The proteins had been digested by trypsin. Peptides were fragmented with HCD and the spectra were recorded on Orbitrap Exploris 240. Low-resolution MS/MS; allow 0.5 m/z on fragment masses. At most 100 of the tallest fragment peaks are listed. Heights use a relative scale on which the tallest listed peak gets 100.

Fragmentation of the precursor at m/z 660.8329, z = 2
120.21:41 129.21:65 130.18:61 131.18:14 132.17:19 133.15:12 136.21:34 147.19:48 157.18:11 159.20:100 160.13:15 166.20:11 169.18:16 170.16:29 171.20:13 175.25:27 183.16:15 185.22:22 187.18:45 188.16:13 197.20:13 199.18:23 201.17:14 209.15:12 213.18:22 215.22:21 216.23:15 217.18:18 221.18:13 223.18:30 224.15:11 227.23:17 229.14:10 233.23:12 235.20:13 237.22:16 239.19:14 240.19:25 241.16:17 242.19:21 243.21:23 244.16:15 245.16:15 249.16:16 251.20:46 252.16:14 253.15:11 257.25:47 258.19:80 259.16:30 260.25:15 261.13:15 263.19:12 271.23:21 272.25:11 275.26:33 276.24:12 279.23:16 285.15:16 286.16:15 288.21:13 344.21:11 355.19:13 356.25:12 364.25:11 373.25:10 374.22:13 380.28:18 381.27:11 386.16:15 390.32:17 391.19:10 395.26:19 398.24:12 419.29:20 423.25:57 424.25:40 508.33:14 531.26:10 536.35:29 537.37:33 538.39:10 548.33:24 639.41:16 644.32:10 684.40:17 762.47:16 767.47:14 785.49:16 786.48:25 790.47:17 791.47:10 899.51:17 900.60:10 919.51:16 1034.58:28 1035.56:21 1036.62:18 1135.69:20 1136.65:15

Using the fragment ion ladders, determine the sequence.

A precursor at m/z 660.8329 with charge 2+ means a neutral mass of 1319.651 Da.

The y ions, taken from the C-terminus, build up from water plus a proton (19.018):
y1 147.19: +128.17 = K/Q
y2 275.26: +128.07 = K/Q
y3 390.32: +115.06 = D
y4 537.37: +147.05 = F
y6 785.49: +248.12 = possibly F + T, or M(+15.99) + T (order not shown)
y8 1035.56: +250.07 = possibly C + F, or C + M(+15.99), or H + L/I, or S + Y (order not shown)
How far from the last y ion to MH+? 285.10 = possibly E + R, or V + W (order not shown)

In the b series, reading runs from the N-terminus and begins at a proton (1.007):
b? 187.18: +186.17 = possibly W, or A + D, or E + G, or S + V (order not shown)
b? 423.25: +236.07 = possibly H + V (order not shown)
b? 536.35: +113.10 = L/I

Between the cleavages of b 187.18 and y 1035.56, by the precursor mass: 98.93 = V
Between the cleavages of b 423.25 and y 1035.56, by the precursor mass: 137.14 = H

Sequence with mass gaps: [gap 186.17]VHL[gap 248.12]FD(K/Q)(K/Q). Read L as L or I.

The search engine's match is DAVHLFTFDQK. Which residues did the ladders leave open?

- DA: calculated 186.064, observed 186.17
- FT: calculated 248.116, observed 248.12
The whole peptide comes to 1319.651 Da, against 1319.651 measured.

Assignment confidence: 0.99
Peak annotations: 120.21 is immonium F; 129.21 is y1-H2O; 147.19 is y1; 159.20 is a2; 169.18 is b2-H2O; 187.18 is b2; 257.25 is y2-H2O; 258.19 is a3; 275.26 is y2; 373.25 is y3-NH3; 390.32 is y3; 395.26 is a4; 423.25 is b4; 536.35 is b5; 537.37 is y4; 538.39 is y4 13C; 785.49 is y6; 1035.56 is y8